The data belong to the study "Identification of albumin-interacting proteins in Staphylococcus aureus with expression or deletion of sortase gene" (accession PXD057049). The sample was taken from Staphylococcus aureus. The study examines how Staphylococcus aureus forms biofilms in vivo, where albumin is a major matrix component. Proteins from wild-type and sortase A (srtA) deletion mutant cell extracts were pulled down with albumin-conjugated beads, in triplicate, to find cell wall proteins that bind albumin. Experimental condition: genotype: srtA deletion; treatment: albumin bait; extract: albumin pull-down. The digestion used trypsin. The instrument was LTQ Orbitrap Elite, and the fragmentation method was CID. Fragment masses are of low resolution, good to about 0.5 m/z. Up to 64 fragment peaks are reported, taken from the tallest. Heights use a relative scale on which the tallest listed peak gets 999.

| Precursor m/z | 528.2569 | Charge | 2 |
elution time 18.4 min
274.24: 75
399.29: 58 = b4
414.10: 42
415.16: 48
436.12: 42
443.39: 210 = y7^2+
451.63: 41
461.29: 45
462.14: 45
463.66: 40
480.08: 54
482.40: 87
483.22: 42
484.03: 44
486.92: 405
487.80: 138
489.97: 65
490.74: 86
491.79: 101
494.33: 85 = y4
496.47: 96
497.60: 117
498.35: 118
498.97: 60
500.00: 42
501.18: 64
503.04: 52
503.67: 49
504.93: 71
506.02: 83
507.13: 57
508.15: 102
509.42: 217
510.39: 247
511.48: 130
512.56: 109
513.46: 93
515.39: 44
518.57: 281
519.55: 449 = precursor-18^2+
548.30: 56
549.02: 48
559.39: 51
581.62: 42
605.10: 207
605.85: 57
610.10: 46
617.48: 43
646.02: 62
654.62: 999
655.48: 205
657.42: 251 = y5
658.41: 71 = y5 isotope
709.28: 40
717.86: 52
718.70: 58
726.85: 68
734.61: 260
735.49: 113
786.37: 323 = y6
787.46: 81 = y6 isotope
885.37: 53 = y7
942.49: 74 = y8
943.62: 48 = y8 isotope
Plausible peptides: {"LGVEYEM(+15.99)AK": 0.99}
Mods: oxidation on M7 | Elemental formula: C46H74N10O16S | Precursor error: -1.2 ppm | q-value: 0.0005 | Organism: Staphylococcus aureus | Neutral mass: 1054.499 Da